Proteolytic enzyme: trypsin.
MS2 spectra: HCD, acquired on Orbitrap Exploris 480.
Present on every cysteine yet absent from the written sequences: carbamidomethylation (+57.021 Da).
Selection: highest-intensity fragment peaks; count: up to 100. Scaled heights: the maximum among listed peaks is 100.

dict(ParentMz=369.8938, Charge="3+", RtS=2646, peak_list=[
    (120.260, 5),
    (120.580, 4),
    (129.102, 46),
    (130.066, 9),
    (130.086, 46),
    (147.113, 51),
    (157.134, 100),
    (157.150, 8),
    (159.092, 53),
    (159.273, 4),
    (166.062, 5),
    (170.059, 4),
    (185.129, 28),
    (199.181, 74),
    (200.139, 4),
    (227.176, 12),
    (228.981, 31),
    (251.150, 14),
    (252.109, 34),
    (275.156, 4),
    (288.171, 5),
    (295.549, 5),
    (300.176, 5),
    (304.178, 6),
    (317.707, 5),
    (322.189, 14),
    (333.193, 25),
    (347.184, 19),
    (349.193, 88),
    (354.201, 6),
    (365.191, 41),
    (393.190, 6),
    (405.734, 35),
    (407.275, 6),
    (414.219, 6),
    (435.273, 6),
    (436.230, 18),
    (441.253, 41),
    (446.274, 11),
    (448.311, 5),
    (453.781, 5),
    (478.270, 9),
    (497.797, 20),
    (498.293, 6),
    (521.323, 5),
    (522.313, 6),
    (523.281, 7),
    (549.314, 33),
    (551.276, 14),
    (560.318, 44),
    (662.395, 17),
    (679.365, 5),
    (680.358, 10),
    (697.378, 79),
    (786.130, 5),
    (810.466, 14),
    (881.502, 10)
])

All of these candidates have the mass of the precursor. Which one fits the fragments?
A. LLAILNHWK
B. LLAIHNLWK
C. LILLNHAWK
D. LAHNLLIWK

LLAIHNLWK (B).

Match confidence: secure
Explained peaks: 147.113 is y1; 333.193 is y2; 446.274 is y3; 560.318 is y4; 697.378 is y5; 349.193 is y5++; 810.466 is y6; 405.734 is y6++; 881.502 is y7; 441.253 is y7++; 497.797 is y8++; 227.176 is b2; 662.395 is b6; 129.102 is y1-H2O; 130.086 is y1-NH3; 680.358 is y5-NH3; 199.181 is a2; 157.134 is internal LA-CO; 185.129 is internal LA; 251.150 is internal IH; 252.109 is internal HN; 322.189 is internal AIH; 365.191 is internal IHN; 435.273 is internal LAIH; 436.230 is internal AIHN; 551.276 is internal HNLW; 159.092 is immonium W